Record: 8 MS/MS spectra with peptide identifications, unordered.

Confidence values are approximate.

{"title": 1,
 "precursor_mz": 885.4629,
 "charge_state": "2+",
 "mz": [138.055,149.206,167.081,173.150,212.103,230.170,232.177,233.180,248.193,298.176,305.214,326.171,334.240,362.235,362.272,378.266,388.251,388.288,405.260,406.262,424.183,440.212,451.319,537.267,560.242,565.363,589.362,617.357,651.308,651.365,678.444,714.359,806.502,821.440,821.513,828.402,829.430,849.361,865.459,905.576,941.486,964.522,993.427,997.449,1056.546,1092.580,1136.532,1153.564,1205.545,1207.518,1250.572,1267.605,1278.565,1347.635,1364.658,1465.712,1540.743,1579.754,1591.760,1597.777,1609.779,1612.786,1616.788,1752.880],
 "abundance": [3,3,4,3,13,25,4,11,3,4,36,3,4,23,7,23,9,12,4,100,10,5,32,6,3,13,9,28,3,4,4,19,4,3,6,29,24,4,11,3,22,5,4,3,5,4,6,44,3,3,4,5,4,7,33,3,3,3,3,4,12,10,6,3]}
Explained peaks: y1 451.319 | y2 565.363 | y3 714.359 | y4 828.402 | y5 941.486 | y7 1153.564 | y8 1267.605 | y9 1364.658 | b1 406.262 | b3 617.357 | b5 829.430 | y7-NH3 1136.532 | y8-NH3 1250.572 | y9-NH3 1347.635 | a1 378.266 | a3 589.362 | PN internal 212.103 | PDI internal 326.171 | PNPD internal 424.183 | NPDI internal 440.212 | PNPDI internal 537.267 | PNPDIN internal 651.308 | cleaved tag 305.214
Leading candidate: [+304.2071]-TPNPDINC[+45.9877]NK[+304.2071]
Probability correct: 0.90

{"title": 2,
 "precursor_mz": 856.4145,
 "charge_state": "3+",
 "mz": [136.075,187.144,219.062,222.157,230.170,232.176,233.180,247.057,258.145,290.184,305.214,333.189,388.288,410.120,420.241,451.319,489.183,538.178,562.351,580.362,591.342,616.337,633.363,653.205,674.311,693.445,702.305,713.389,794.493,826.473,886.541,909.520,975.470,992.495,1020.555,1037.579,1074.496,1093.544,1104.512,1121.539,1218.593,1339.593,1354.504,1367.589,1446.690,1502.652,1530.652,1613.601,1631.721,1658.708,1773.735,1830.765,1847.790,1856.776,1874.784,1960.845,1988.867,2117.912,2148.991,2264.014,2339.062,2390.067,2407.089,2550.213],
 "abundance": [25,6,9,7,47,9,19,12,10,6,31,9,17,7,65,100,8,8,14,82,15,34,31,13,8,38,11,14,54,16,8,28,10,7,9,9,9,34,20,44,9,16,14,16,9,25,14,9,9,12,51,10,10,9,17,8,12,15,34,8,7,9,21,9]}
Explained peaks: y1 451.319 | y2 580.362 | y3 693.445 | y4 794.493 | y5 909.520 | y6 1037.579 | y9 1446.690 | y15 2+ 1074.496 | b1 420.241 | b3 633.363 | b6 992.495 | b7 1121.539 | b8 1218.593 | b9 1367.589 | b10 1530.652 | b11 1658.708 | b12 1773.735 | b13 1874.784 | y2-H2O 562.351 | y6-NH3 1020.555 | b3-NH3 616.337 | b4-NH3 713.389 | b5-NH3 826.473 | b6-NH3 975.470 | b7-NH3 1104.512 | b13-H2O 1856.776 | a7 1093.544 | a9 1339.593 | a10 1502.652 | PC[+45.9877]-CO internal 219.062 | PC[+45.9877] internal 247.057 | PC[+45.9877]Y internal 410.120 | PLC[+45.9877]E internal 489.183 | PC[+45.9877]YQ internal 538.178 | PC[+45.9877]YQD internal 653.205 | immonium Y 136.075 | cleaved tag 305.214
Leading candidate: [+304.2071]-DGRPLC[+45.9877]EPC[+45.9877]YQDTLEK[+304.2071]
Probability correct: 0.90

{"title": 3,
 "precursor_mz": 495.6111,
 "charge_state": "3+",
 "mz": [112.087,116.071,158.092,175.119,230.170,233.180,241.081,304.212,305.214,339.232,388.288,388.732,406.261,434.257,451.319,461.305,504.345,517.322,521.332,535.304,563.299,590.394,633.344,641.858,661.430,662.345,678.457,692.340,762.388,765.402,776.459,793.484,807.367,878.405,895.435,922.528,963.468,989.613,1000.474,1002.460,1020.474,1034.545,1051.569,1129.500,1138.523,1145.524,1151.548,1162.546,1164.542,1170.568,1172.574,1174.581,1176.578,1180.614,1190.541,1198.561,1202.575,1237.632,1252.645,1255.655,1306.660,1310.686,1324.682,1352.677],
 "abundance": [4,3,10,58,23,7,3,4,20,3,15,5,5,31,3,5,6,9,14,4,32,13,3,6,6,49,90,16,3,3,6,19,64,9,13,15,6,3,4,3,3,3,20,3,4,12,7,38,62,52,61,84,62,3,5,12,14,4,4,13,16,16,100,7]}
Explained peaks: y1 175.119 | y2 2+ 304.212 | y3 678.457 | y4 793.484 | y5 922.528 | y6 1051.569 | b1 434.257 | b2 563.299 | b3 692.340 | b4 807.367 | b5 878.405 | y1-NH3 158.092 | y2-NH3 590.394 | y3-NH3 661.430 | y4-NH3 776.459 | y4-NH3 2+ 388.732 | y6-NH3 1034.545 | a1 406.261 | a2 535.304 | immonium R-NH3 112.087 | cleaved tag 305.214
Leading candidate: [TMTpro]-EEEDAK[TMTpro]R
Probability correct: 0.99
Mods: a TMTpro tag on the N-terminus and a TMTpro tag on K6
Monoisotopic mass: 1483.8128 Da
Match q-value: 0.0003

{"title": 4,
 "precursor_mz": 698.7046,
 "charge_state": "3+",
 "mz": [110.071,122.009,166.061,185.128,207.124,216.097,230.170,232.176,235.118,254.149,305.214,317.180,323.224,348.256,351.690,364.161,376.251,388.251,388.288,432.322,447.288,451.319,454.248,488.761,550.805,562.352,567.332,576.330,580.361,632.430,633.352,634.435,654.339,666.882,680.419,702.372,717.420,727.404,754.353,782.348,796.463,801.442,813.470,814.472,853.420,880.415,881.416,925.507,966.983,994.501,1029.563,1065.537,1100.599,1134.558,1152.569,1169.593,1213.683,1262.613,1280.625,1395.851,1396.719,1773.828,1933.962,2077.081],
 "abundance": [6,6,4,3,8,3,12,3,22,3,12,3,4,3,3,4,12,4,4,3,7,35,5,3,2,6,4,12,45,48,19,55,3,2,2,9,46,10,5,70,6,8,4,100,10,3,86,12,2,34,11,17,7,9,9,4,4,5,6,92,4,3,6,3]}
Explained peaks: y1 451.319 | y2 580.361 | y3 717.420 | y4 814.472 | y6 1029.563 | y7 1100.599 | y7 2+ 550.805 | y8 1213.683 | b1 376.251 | b2 447.288 | b3 576.330 | b4 633.352 | b5 782.348 | b6 881.416 | b7 994.501 | b8 1065.537 | b9 1152.569 | b10 1280.625 | y2-H2O 562.352 | y4-H2O 796.463 | y5-NH3 925.507 | b9-H2O 1134.558 | b10-H2O 1262.613 | a1 348.256 | a5 754.353 | a6 853.420 | LA internal 185.128 | PH-CO internal 207.124 | SQ internal 216.097 | PH internal 235.118 | PHE internal 364.161 | immonium H 110.071 | cleaved tag 305.214
Leading candidate: [+304.2071]-AAEGC[+45.9877]VLASQPHEK[+304.2071]
Probability correct: 0.90

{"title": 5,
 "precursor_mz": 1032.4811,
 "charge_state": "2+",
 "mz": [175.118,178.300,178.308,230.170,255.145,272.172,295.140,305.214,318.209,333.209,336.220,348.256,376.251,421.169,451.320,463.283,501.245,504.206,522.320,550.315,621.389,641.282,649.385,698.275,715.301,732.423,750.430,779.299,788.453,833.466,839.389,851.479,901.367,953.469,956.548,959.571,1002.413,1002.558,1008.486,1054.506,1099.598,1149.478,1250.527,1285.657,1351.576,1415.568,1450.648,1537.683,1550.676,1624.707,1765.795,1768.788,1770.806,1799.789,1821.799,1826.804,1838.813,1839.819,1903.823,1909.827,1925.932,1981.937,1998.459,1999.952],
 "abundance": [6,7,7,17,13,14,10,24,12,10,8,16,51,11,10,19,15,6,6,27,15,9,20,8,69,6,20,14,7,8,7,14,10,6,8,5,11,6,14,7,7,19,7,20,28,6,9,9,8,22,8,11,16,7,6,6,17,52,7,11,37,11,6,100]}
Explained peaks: y1 175.118 | y2 272.172 | y3 421.169 | y6 779.299 | y12 1415.568 | b1 376.251 | b2 463.283 | b3 550.315 | b4 649.385 | b5 750.430 | b6 851.479 | b8 1099.598 | b10 1285.657 | y2-NH3 255.145 | y4-CH4SO 504.206 | y6-CH4SO 715.301 | y8-CH4SO 901.367 | y9-CH4SO 1002.413 | y10-CH4SO 1149.478 | y11-CH4SO 1250.527 | y12-CH4SO 1351.576 | y13-CH4SO 1450.648 | y14-CH4SO 1537.683 | y15-CH4SO 1624.707 | b5-H2O 732.423 | b6-H2O 833.466 | a1 348.256 | a3 522.320 | a4 621.389 | cleaved tag 305.214
Leading candidate: [+304.2071]-ASSVTTFTGEPNM[+15.9949]C[+45.9877]PR
Probability correct: 0.90

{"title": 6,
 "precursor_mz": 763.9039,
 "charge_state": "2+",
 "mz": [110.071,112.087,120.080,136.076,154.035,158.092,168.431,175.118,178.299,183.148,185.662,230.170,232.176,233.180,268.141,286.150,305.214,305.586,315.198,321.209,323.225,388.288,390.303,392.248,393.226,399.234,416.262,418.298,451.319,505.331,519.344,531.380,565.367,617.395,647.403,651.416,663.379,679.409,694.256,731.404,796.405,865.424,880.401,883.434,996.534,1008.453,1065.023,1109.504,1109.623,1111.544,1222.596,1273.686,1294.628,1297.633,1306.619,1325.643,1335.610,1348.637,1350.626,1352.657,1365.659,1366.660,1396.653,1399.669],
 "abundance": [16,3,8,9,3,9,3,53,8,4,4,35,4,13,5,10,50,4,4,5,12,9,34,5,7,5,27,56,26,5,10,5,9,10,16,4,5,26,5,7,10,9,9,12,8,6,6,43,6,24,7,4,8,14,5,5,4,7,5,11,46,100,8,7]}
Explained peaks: y1 175.118 | y3 416.262 | y6 731.404 | y7 880.401 | y8 1008.453 | y9 1109.504 | b1 418.298 | b2 519.344 | b3 647.403 | b4 796.405 | b5 883.434 | b7 1111.544 | y1-NH3 158.092 | y2-NH3 286.150 | y3-NH3 399.234 | b5-H2O 865.424 | a1 390.303 | immonium R-NH3 112.087 | cleaved tag 305.214
Leading candidate: [+304.2071]-ITQC[+45.9877]SVEIQR
Probability correct: 0.90

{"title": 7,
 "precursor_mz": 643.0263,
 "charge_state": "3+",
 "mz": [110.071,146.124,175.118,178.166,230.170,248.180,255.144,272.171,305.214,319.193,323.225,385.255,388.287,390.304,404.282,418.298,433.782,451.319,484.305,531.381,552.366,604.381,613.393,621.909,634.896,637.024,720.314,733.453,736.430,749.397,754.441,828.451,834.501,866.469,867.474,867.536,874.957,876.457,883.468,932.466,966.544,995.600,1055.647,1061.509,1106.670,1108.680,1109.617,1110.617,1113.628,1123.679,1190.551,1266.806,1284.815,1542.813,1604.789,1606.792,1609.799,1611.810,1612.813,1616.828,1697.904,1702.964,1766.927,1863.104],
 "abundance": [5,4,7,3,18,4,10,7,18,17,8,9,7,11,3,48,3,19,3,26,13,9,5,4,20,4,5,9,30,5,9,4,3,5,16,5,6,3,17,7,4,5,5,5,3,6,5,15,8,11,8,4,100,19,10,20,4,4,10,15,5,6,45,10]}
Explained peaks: y1 175.118 | y2 272.171 | y3 385.255 | y6 720.314 | y8 932.466 | y9 1061.509 | y10 1190.551 | b2 2+ 433.782 | b3 995.600 | b4 1108.680 | b5 2+ 604.381 | b8 1542.813 | b9 2+ 828.451 | y2-NH3 255.144 | prec-H2O 3+ 637.024 | cleaved tag 305.214
Leading candidate: [+304.2071]-K[+304.2071]EELVC[+45.9877]GELPR
Probability correct: 0.90

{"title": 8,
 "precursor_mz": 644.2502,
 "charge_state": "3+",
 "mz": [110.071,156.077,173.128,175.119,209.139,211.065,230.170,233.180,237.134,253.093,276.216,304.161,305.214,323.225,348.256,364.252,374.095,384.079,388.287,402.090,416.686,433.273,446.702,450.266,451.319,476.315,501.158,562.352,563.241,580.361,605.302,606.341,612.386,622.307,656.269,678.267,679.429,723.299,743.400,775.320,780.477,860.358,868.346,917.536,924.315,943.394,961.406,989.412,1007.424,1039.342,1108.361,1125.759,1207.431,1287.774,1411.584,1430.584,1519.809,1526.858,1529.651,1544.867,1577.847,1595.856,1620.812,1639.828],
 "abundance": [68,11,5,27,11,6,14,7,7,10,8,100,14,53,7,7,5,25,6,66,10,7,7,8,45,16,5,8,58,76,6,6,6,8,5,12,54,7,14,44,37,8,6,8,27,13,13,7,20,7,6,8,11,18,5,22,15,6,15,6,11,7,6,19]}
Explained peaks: y1 175.119 | y2 304.161 | y5 563.241 | y6 678.267 | y7 775.320 | y8 924.315 | y9 1039.342 | b5 2+ 446.702 | b6 1007.424 | y10-H2O 1108.361 | y11-H2O 1207.431 | b6-H2O 989.412 | immonium H 110.071 | cleaved tag 305.214
Leading candidate: [+304.2071]-C[+45.9877]DHVSDC[+45.9877]PDGSDER
Probability correct: 0.90

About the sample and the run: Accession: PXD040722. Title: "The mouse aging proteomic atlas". Sampled organism(s): Mus musculus. Digestion: trypsin. Tandem mass spectra were obtained on Orbitrap Fusion Lumos.